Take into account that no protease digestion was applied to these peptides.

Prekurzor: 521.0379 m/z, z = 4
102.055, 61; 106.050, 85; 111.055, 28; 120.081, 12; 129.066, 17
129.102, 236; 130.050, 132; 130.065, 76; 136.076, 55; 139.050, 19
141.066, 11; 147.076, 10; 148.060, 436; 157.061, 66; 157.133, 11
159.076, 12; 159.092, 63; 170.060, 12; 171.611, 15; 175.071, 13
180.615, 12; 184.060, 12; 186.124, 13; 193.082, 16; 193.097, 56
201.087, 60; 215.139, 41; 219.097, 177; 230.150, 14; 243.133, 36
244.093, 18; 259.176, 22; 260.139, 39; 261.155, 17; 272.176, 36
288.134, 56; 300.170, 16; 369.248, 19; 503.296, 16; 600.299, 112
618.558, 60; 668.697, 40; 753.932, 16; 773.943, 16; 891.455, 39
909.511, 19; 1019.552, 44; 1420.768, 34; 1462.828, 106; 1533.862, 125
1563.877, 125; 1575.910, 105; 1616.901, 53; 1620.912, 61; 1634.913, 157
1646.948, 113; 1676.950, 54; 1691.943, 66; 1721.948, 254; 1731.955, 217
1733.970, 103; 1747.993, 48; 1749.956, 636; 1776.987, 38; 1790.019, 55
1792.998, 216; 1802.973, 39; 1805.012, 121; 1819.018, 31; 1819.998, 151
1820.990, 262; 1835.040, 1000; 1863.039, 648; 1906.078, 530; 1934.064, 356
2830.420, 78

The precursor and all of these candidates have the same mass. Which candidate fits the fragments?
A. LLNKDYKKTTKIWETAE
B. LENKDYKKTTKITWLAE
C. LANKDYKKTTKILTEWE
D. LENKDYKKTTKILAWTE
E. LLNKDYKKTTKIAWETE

Pick B, LENKDYKKTTKITWLAE.

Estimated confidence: firm
Explained peaks: 148.060 = y1, 219.097 = y2, 243.133 = b2, 600.299 = b5, 891.455 = b7, 1019.552 = b8, 1462.828 = b12, 1563.877 = b13, 1749.956 = b14, 1863.039 = b15, 1934.064 = b16, 130.050 = y1-18, 201.087 = y2-18, 1820.990 = y15-18, 1731.955 = b14-18, 215.139 = a2, 1721.948 = a14, 1835.040 = a15, 1906.078 = a16, 230.150 = KT internal, 244.093 = EN internal, 260.139 = TW-28 internal, 272.176 = WL-28 internal, 288.134 = TW internal, 300.170 = WL internal, 102.055 = Imm-E, 136.076 = Imm-Y, 159.092 = Imm-W